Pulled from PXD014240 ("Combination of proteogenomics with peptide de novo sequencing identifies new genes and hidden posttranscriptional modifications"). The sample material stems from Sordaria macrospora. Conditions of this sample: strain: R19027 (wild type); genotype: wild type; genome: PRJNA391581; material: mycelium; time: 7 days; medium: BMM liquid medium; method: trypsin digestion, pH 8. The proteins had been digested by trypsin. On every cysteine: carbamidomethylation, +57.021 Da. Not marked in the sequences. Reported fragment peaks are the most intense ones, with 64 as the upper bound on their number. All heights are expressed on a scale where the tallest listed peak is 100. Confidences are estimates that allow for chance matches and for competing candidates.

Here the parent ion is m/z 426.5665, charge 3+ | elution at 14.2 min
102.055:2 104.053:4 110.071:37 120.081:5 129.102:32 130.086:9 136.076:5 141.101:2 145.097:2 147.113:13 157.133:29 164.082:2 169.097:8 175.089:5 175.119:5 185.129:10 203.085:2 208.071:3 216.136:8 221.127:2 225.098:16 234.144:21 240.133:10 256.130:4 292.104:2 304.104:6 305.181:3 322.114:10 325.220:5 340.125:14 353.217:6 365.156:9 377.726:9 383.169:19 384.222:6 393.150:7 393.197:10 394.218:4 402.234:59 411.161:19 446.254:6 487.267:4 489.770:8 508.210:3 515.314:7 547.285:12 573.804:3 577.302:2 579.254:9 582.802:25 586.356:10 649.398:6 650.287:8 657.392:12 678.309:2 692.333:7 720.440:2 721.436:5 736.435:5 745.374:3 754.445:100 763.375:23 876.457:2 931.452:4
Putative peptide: LADSHPAALPASK (prob. 99%)
Modified residues: none
Calculated mass: 1276.6776 Da
Precursor mass error: +0.1 ppm
Explained intensity: 79%
Bond coverage: 12 of 12
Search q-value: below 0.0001
Source protein: Kynureninase (BNA5, A0A8S8ZVG0)
Position in protein: 65-77
Neutral mass: 1276.678 Da
Peak identities: [(754.445, "y8"), (402.234, "y4"), (110.071, "immonium H"), (129.102, "y1-H2O"), (157.133, "a2"), (582.802, "y12(2+)"), (763.375, "b8"), (234.144, "y2"), (411.161, "int ADSH"), (225.098, "int SH"), (340.125, "int DSH"), (147.113, "y1"), (547.285, "y11(2+)"), (657.392, "y7"), (322.114, "int DSH-H2O"), (586.356, "y6"), (185.129, "b2"), (240.133, "int PAA"), (377.726, "y8(2+)"), (130.086, "y1-NH3"), (489.770, "y10(2+)"), (216.136, "y2-H2O"), (169.097, "int PA"), (692.333, "b7"), (515.314, "y5"), (384.222, "y4-H2O"), (353.217, "int PAAL"), (446.254, "y9(2+)"), (736.435, "y8-H2O"), (256.130, "int PAS"), (573.804, "y12-H2O(2+)"), (305.181, "y3"), (141.101, "int PA-CO"), (876.457, "b9")]